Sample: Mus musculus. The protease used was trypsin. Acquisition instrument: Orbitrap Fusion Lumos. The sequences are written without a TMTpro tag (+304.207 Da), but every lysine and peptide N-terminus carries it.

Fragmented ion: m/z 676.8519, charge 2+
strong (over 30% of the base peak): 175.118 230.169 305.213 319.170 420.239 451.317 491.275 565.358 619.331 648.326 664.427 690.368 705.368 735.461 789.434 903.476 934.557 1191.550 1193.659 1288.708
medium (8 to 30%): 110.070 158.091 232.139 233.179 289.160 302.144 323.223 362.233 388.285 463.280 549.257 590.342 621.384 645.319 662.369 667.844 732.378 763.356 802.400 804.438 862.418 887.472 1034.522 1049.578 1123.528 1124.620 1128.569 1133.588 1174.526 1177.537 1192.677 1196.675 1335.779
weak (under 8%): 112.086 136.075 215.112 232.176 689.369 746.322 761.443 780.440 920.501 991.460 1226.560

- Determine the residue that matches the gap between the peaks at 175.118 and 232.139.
  They sit 57.021 apart, and that matches glycine (G) (residue mass 57.021).

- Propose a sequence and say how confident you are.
  GEVDVTESGR 99%

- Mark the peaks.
  R-NH3 immonium 112.086
y1-NH3 158.091
y1 175.118
y2-NH3 215.112
y2 232.139
y3-NH3 302.144
cleaved tag 305.213
y3 319.170
b1 362.233
a2 463.280
b2 491.275
y5 549.257
b3 590.342
y6 648.326
precursor-H2O(2+) 667.844
b4 705.368
y7-NH3 746.322
y7 763.356
b5 804.438
y8 862.418
b6-H2O 887.472
y9 991.460
b7 1034.522